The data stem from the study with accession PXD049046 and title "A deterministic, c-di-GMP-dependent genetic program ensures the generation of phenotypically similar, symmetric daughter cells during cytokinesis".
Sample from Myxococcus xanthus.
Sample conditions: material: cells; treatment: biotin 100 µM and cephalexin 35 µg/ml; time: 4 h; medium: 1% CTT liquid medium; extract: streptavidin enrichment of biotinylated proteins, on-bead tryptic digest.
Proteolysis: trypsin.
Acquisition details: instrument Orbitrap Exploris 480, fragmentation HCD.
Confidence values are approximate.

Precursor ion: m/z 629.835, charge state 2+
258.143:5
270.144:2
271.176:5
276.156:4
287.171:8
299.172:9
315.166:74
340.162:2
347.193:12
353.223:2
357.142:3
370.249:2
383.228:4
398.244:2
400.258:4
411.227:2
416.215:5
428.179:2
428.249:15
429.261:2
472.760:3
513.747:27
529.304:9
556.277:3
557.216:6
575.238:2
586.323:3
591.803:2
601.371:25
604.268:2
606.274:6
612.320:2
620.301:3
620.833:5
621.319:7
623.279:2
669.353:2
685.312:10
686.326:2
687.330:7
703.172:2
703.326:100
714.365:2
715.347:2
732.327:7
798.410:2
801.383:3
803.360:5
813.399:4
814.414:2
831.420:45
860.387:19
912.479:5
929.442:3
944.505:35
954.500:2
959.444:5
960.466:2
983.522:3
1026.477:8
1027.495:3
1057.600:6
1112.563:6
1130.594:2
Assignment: SNIIKPGSDAEK (confidence 0.99)
Formula: C53H91N15O20
Source protein: Cyclic nucleotide-binding domain-containing protein (HNV28_15340, A0A7Y4II44)
Residues: 2-13
Organism: Myxococcus xanthus
Residues the ladder does not order: G7-D9
Peak assignments:
276.156 → y2
347.193 → y3
606.274 → y6
703.326 → y7
831.420 → y8
416.215 → y8(2+)
944.505 → y9
472.760 → y9(2+)
1057.600 → y10
529.304 → y10(2+)
586.323 → y11(2+)
315.166 → b3
428.249 → b4
912.479 → b9
983.522 → b10
1112.563 → b11
258.143 → y2-H2O
685.312 → y7-H2O
411.227 → b4-NH3
287.171 → a3
400.258 → a4
620.833 → p-H2O(2+)
621.319 → p-NH3(2+)
357.142 → int(PGSD)
428.179 → int(PGSDA)
Probably mixed in: VGAAVGAGAGNEER [z=2] - b4 299.172, y5 604.268, y7 732.327, y8 803.360, y9 860.387